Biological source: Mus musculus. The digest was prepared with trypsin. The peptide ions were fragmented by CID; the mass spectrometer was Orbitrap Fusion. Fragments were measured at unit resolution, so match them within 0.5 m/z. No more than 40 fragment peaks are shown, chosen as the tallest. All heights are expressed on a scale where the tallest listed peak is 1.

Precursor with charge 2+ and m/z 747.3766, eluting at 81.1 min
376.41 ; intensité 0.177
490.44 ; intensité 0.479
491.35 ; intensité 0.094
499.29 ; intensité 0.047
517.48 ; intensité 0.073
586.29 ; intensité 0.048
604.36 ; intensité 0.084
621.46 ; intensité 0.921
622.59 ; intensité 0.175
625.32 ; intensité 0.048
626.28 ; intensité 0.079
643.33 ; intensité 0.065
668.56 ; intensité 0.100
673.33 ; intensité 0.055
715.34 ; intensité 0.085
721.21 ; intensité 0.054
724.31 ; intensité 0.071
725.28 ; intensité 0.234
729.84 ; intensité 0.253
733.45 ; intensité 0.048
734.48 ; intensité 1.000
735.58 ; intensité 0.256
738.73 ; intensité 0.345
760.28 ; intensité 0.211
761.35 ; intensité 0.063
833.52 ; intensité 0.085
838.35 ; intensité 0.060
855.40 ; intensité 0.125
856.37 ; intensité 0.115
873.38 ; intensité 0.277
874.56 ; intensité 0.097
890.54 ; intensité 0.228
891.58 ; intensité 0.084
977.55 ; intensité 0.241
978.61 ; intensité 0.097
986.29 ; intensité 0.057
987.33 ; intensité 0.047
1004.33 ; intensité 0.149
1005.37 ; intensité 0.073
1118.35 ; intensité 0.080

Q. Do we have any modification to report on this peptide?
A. Yes. Present: a TMT 6/10/11-plex tag on K12.

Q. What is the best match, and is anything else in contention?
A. SANDESGVIMNK(+229.16)
Confidence: confident
Other contenders: none in contention

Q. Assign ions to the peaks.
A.
m/z 376.41: y1+
m/z 490.44: y2+
m/z 491.35: y2+ M+1
m/z 499.29: b5-H2O+
m/z 586.29: b6-H2O+
m/z 604.36: b6+ or y3-NH3+
m/z 621.46: y3+
m/z 622.59: y3+ M+1
m/z 643.33: b7-H2O+
m/z 668.56: y10++
m/z 734.48: y4+
m/z 735.58: y4+ M+1
m/z 738.73: precursor-H2O++
m/z 760.28: b8+
m/z 761.35: b8+ M+1
m/z 833.52: y5+
m/z 855.40: b9-H2O+
m/z 873.38: b9+
m/z 874.56: b9+ M+1
m/z 890.54: y6+
m/z 891.58: y6+ M+1
m/z 977.55: y7+
m/z 978.61: y7+ M+1
m/z 986.29: b10-H2O+
m/z 1004.33: b10+
m/z 1005.37: b10+ M+1
m/z 1118.35: b11+